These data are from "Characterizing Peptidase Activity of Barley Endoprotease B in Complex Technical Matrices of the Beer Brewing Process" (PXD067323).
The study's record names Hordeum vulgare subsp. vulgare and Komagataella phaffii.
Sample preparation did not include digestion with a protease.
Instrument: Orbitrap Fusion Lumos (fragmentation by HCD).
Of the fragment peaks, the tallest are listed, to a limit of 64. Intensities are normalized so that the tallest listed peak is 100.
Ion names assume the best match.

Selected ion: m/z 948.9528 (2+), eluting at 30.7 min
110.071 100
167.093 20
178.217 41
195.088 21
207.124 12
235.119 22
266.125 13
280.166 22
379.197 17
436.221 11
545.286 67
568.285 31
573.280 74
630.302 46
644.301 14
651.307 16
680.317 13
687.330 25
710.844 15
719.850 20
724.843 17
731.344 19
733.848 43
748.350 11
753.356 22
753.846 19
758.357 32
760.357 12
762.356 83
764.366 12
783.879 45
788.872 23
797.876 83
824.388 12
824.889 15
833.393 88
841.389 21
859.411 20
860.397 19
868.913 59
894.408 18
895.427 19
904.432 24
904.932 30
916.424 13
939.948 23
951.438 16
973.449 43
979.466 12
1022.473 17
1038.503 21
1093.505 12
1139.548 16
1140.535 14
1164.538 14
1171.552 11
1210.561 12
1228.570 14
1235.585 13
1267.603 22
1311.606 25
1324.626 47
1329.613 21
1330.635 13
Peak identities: y7 = 568.285, y13 = 1038.503, y14 = 1139.548, y16 = 1267.603, y17 = 1324.626, y18++ = 731.344, b4 = 379.197, b5 = 436.221, b6 = 573.280, b7 = 630.302, b8 = 687.330, b9 = 758.357, b10 = 859.411, b11 = 916.424, b12 = 973.449, b14 = 1171.552, b15 = 1228.570, b16 = 1329.613, b17++ = 733.848, b18++ = 762.356, b19++ = 797.876, b20++ = 833.393, b21++ = 868.913, b22++ = 904.432, b10-H2O = 841.389, b16-H2O = 1311.606, b17-H2O++ = 724.843, b18-H2O++ = 753.356, b18-NH3++ = 753.846, b19-H2O++ = 788.872, b20-H2O++ = 824.388, b20-NH3++ = 824.889, b21-NH3++ = 860.397, b22-H2O++ = 895.427, a3 = 280.166, a6 = 545.286, parent-H2O++ = 939.948, internal GH-CO = 167.093, internal GH = 195.088, internal AGH = 266.125, imm. H = 110.071, b22++ 13C = 904.932
Peptide matches:
* [-17.0265]-QPVAGHGGATGGPTGTHGAAAAA | 0.99
Precursor mass error: +1.9 ppm
Intensity explained: 78%
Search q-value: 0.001
Protein match: Dehydrin (LOC123452064, A0A287S8C1)
Measured neutral mass: 1895.891 Da
Stretches of unproven order: Q1-A4, P13-T14